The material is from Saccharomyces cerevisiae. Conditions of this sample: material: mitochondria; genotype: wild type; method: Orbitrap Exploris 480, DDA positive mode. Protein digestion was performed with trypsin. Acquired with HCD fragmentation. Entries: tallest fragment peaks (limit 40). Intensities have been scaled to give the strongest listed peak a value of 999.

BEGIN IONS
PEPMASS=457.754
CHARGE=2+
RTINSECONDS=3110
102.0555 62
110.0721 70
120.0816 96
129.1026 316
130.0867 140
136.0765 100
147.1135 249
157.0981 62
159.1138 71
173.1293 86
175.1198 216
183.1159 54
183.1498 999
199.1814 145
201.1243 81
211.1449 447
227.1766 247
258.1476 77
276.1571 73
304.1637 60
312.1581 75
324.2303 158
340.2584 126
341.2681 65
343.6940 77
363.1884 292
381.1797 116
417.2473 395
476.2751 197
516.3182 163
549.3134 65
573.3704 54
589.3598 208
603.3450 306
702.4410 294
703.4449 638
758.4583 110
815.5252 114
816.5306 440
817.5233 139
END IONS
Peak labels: 102.0555 imm E, 175.1198 y1, 304.1637 y2, 312.1581 b3, 381.1797 b4-H2O, 417.2473 y3, 516.3182 y4, 603.3450 y5
Candidates, best first: {"[Gln->pyro-Glu]-QSLSVLER": "firm"}
Mods: cyclisation to pyroglutamate on the N-terminus
Theoretical neutral mass: 913.4869 Da
Intensity explained: 18%
Backbone bonds with an ion: 5 of 7
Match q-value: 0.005
Protein: Lipoyl synthase, mitochondrial (LIP5, P32875)
Protein positions: 301-308
Residues whose order the peaks leave open: Q1-L3